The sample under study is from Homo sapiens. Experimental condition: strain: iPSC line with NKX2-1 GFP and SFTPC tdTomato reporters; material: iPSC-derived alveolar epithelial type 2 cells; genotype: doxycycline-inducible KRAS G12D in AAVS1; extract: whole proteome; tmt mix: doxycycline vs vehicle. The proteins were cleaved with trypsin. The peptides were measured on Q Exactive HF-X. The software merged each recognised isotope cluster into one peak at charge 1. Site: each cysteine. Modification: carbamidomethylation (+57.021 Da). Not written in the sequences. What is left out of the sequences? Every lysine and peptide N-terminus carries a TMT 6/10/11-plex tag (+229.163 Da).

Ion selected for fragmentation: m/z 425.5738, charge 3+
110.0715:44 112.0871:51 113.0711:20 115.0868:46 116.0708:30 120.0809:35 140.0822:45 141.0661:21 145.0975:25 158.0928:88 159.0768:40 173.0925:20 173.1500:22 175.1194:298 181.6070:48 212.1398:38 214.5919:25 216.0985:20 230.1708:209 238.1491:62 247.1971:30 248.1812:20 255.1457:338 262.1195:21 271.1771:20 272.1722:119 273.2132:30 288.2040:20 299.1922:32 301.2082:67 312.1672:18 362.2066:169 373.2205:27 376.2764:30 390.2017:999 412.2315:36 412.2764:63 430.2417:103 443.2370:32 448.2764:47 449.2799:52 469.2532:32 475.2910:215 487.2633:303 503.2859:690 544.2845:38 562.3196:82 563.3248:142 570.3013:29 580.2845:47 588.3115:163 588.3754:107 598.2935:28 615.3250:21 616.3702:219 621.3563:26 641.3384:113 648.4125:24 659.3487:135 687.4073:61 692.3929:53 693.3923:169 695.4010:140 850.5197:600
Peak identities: 175.1194 [y1], 272.1722 [y2], 373.2205 [y3], 430.2417 [y4], 487.2633 [y5], 588.3115 [y6], 659.3487 [y7], 390.2017 [b1], 503.2859 [b2], 616.3702 [b3], 687.4073 [b4], 158.0928 [y1-NH3], 255.1457 [y2-NH3], 412.2315 [y4-H2O], 469.2532 [y5-H2O], 570.3013 [y6-H2O], 641.3384 [y7-H2O], 362.2066 [a1], 475.2910 [a2], 588.3754 [a3], 141.0661 [int. TG-H2O], 145.0975 [int. AT-CO], 159.0768 [int. TG], 173.0925 [int. AT], 216.0985 [int. TGG], 112.0871 [Imm-R-NH3], 230.1708 [intact tag]
Proposed sequence: CLIATGGTPR
Conf.: confident, 99%
Other possibilities: none found
Modified residues: only the fixed ones | Explained intensity: 67% | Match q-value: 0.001 | Source protein: Apoptosis-inducing factor 1, mitochondrial (AIFM1, O95831) | Protein positions: 256-265